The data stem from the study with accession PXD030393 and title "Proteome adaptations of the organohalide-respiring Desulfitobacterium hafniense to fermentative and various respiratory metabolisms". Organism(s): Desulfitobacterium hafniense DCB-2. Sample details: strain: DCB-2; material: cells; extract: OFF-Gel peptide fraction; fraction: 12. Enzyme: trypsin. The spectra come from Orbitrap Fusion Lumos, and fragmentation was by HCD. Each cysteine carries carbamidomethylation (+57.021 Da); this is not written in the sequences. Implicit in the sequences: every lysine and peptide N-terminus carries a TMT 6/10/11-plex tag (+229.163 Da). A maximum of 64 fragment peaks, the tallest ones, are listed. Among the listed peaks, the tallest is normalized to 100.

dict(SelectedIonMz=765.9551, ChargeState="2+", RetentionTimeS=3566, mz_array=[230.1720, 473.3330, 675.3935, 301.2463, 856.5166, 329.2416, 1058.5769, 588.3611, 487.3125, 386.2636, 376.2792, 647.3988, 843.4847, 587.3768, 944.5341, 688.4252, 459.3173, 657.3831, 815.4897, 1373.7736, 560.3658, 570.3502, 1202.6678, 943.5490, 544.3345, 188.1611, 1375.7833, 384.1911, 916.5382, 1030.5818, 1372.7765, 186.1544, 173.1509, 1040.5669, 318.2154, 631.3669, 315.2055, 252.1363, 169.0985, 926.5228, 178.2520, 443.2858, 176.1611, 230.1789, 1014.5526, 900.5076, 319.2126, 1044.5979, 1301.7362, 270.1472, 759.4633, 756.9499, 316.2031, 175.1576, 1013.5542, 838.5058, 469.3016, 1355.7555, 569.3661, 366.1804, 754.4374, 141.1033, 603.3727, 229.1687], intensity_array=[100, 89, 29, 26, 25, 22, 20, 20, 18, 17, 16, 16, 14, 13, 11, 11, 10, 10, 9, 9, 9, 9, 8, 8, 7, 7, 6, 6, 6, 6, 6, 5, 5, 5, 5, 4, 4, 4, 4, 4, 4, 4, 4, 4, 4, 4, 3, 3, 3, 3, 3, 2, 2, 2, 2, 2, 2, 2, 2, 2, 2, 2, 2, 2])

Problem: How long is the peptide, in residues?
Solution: Residues: 11.

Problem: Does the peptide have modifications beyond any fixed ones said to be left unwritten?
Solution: No.

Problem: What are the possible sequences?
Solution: VGTTSPATNPK - very strong, 99%

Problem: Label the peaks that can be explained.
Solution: internal PA-28 141.1033; internal PA 169.0985; cleaved tag 230.1720; internal PAT-18 252.1363; internal PAT 270.1472; a1 301.2463; b1 329.2416; y1 376.2792; internal PATN 384.1911; b2 386.2636; a3 459.3173; b3-18 469.3016; y2 473.3330; b3 487.3125; a4 560.3658; y3-18 569.3661; b4-18 570.3502; y3 587.3768; b4 588.3611; a5 647.3988; b5-18 657.3831; b5 675.3935; y4 688.4252; b6-18 754.4374; precursor-18^2 756.9499; y5 759.4633; a7 815.4897; y6-18 838.5058; b7 843.4847; y6 856.5166; a8 916.5382; b8-18 926.5228; y7 943.5490; b8 944.5341; a9 1030.5818; b9-18 1040.5669; y8 1044.5979; b9 1058.5769; y10 1202.6678

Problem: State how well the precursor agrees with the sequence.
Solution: Using the theoretical m/z of 765.9482, one obtains an error of +9.0 ppm.

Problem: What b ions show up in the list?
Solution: b1, b2, b3, b4, b5, b7, b8 and b9.

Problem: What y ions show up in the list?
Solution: y1, y2, y3, y4, y5, y6, y7, y8 and y10.